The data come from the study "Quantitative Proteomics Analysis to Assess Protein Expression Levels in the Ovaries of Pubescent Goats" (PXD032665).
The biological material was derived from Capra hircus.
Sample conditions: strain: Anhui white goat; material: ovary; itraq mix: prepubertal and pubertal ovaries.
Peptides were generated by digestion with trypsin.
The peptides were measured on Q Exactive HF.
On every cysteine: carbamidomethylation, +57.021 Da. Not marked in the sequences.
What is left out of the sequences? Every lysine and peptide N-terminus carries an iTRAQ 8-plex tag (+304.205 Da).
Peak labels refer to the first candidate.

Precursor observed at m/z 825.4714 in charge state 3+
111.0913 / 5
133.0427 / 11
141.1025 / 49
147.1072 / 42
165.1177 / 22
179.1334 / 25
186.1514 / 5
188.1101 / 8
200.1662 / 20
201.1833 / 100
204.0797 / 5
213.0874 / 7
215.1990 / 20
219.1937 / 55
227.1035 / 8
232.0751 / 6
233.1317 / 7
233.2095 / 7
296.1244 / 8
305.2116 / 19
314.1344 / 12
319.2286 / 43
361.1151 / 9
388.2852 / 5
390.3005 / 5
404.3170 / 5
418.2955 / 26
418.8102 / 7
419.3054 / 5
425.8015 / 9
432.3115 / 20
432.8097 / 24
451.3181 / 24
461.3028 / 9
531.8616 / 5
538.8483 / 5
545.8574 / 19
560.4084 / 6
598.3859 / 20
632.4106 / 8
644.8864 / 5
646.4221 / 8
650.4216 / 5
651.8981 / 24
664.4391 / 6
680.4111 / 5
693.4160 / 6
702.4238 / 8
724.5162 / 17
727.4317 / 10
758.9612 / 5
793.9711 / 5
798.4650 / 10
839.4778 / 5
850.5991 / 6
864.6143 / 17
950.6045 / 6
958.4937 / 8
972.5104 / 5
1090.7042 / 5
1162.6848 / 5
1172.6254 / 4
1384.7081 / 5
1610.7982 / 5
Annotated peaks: y1 at 451.3181; y2 at 598.3859; y3 at 727.4317; y4 at 798.4650; y5 at 958.4937; y7 at 1172.6254; y9 at 1384.7081; b1 at 418.2955; b2 at 850.5991; b2++ at 425.8015; b4 at 1090.7042; b4++ at 545.8574; b6++ at 651.8981; b7++ at 702.4238; b8++ at 758.9612; b7-H2O++ at 693.4160; a1 at 390.3005; int(PDT-H2O) at 296.1244; int(PDT) at 314.1344; int(CAE) at 361.1151; immonium C(cam) at 133.0427; cleaved tag at 305.2116
Ranking:
* LKPE(me)PDTLCAEFK (0.50)
Measured neutral mass: 2473.392 Da